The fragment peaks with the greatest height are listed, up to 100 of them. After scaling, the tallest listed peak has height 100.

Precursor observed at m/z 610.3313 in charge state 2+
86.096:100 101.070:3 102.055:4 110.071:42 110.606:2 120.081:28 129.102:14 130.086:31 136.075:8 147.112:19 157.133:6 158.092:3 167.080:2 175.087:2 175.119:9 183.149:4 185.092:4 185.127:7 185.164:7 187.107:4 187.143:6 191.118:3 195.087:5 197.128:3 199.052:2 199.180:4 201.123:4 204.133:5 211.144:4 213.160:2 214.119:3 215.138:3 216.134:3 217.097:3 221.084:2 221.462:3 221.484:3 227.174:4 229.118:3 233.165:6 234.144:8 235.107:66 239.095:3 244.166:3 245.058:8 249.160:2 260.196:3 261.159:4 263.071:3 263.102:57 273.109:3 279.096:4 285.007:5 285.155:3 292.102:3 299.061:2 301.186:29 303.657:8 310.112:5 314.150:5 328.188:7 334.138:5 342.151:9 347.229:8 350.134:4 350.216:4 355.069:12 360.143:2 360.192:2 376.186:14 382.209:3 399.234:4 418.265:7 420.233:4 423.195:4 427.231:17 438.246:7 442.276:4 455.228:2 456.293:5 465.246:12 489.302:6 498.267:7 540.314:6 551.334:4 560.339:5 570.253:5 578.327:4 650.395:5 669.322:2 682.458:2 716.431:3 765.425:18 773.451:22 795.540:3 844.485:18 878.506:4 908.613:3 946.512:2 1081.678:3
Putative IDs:
1. DFLAGGVAAAISK (prob. 0.90)
Calculated monoisotopic mass: 1218.6608 Da
Matched intensity: 52%
Residues whose order the peaks leave open: D1-F2, G6-V7
Annotation: 86.096 = Imm-L/I | 120.081 = Imm-F | 129.102 = y1-H2O | 130.086 = y1-NH3 | 147.112 = y1 | 157.133 = int(LA-CO) | 185.127 = int(LA) | 201.123 = int(IS) | 214.119 = int(GGV) | 216.134 = y2-H2O | 233.165 = int(FL-CO) | 234.144 = y2 | 235.107 = a2 | 261.159 = int(FL) | 263.102 = b2 | 285.155 = int(AGGV) | 347.229 = y3 | 376.186 = b3 | 418.265 = y4 | 489.302 = y5 | 560.339 = y6 | 716.431 = y8 | 773.451 = y9 | 844.485 = y10

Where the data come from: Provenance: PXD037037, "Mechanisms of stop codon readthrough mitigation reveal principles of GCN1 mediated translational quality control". The study's record names Caenorhabditis elegans and Homo sapiens. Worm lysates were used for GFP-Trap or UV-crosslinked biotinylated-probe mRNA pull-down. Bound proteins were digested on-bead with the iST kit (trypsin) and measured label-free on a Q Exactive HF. Digestion protease: trypsin. MS instrument: Q Exactive HF | fragmentation: HCD.